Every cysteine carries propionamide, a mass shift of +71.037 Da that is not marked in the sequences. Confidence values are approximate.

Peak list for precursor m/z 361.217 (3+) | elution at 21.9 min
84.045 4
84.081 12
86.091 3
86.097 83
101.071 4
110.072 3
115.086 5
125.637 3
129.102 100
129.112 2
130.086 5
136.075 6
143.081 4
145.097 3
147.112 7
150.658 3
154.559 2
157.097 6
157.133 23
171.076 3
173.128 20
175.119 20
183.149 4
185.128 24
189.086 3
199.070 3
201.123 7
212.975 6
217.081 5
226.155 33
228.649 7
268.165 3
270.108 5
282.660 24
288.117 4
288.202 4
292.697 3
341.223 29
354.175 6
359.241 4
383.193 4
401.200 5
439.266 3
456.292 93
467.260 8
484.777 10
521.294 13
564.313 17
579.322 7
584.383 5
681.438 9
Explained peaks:
mz,ion
84.08,immonium K-NH3
86.10,immonium L/I
129.11,immonium R
157.13,a2
175.12,y1
185.13,b2
189.09,TD-CO internal
199.07,TD-H2O internal
217.08,TD internal
226.16,PK internal
228.65,y4++
268.17,b3-H2O
270.11,ATD-H2O internal
288.12,ATD internal
288.20,y2
292.70,y5++
341.22,y6++
359.24,y3
383.19,b4-H2O
401.20,b4
439.27,y4-NH3
456.29,y4
484.78,y9++
584.38,y5
681.44,y6
Putative peptide: LATDPKPAIR
Confidence: 0.99
Calculated monoisotopic mass: 1080.6291 Da | Matched intensity: 59% | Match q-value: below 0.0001 | Source protein: Nondiscriminating glutamyl-tRNA synthetase EARS2, mitochondrial (EARS2, G3N260) | Taxon: Bos taurus | Order taken from the database: T3-D4

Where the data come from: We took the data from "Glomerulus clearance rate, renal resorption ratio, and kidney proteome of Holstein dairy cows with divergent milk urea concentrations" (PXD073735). The sample was taken from Bos taurus. The study asks why Holstein dairy cows with high milk urea concentrations have lower renal clearance of urea, uric acid and creatinine. It compares renal clearance and the kidney cortex and medulla proteome of 9 high-milk-urea cows with 9 low-milk-urea cows kept on the same diet. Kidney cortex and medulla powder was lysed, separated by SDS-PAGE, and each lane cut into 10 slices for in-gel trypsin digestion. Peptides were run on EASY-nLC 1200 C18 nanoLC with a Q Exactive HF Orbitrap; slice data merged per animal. The sample: strain: German Holstein; material: kidney cortex and medulla; medium: total mixed ration, 15% crude protein. The protease used was trypsin. Instrument for these spectra: Q Exactive HF.